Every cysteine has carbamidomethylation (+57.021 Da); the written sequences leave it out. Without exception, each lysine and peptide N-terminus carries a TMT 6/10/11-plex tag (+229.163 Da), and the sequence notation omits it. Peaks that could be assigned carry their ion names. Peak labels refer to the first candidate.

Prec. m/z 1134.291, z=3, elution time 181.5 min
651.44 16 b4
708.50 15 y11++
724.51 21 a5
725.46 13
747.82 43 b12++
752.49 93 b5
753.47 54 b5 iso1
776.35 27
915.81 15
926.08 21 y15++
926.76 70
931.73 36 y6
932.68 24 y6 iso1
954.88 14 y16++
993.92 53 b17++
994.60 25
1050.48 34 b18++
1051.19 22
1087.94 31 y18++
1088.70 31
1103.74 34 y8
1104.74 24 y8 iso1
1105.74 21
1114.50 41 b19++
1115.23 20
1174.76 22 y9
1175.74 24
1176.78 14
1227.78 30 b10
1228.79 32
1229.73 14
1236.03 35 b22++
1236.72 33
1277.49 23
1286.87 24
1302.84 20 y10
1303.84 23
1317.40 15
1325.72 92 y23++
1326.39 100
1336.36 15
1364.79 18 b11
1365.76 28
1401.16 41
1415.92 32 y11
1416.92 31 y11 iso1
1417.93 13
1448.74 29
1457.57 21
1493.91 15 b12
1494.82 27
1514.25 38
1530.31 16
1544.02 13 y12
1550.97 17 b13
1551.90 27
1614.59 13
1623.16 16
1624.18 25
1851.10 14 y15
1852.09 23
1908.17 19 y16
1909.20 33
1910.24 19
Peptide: NYSGTPPPALHEGPPLQLQAGDTVELLK (high)
Modifications: only the fixed ones
Neutral mass: 3399.851 Da

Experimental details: Sample source (organism): Homo sapiens. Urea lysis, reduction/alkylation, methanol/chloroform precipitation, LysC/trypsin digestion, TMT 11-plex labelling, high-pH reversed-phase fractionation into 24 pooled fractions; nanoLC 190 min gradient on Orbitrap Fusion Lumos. Experimental condition: run type: fraction series; strain: Jurkat; material: cells; health: T-cell acute lymphoblastic leukemia cell line; time: 4 hours; tmt channels: vehicle (DMSO) x3, ALV1 1 µM, ALV2 1 µM; fraction: 12. Protease for the digest: trypsin. Spectra from Orbitrap Fusion Lumos, fragmentation method CID. Expect fragment mass errors of up to 0.5 m/z.